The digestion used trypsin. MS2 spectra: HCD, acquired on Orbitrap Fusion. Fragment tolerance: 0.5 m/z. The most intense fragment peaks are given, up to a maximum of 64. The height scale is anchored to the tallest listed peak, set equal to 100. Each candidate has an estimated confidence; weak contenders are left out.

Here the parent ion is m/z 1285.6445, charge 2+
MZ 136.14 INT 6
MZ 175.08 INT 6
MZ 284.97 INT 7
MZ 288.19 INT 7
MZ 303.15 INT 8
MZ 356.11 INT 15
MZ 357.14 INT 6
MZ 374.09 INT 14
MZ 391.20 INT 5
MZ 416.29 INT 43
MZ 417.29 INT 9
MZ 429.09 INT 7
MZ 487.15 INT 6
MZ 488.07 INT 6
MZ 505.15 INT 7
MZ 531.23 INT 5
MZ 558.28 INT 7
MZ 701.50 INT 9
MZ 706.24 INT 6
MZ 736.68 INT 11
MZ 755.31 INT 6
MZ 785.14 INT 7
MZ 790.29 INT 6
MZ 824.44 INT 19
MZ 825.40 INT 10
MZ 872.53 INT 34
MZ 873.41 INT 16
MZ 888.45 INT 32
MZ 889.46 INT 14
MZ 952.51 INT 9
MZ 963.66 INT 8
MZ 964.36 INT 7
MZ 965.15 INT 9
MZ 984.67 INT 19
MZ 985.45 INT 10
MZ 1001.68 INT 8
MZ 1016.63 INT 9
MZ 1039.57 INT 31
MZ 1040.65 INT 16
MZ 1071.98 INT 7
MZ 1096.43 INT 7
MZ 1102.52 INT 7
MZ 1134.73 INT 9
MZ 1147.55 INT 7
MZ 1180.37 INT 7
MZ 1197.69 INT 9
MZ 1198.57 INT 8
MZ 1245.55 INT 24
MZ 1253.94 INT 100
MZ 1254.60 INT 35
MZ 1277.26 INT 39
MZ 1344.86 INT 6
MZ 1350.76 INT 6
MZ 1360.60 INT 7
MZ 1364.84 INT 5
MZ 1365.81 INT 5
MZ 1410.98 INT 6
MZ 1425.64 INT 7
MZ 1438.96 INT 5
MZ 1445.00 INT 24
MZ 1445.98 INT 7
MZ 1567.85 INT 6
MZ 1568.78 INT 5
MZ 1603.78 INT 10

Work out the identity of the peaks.
416.29 = y3 | 531.23 = y4 | 888.45 = y7 | 1016.63 = y8 | 1147.55 = y9 | 1360.60 = y11 | 1603.78 = y13 | 374.09 = b4 | 505.15 = b5 | 356.11 = b4-18 | 487.15 = b5-18 | 488.07 = b5-17 | 303.15 = y2 or b3 | 1134.73 = y19(2+) or b20(2+) | 417.29 = y3+i | 889.46 = y7+i

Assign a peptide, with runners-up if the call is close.
NSTAMLTTFNEVNMKPIM(ox)DLRK [good, 85%]; NSTAMLTTFNEVNM(ox)KPIMDLRK [speculative, 15%]
The fragments leave the site open.

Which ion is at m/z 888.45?
m/z 888.45 is y7: the last 7 residues (PIMDLRK), charge 1+.

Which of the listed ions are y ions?
y3, y4, y7, y8, y9, y11 and y13.

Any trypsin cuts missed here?
The chain stayed uncut after R21, which makes 1.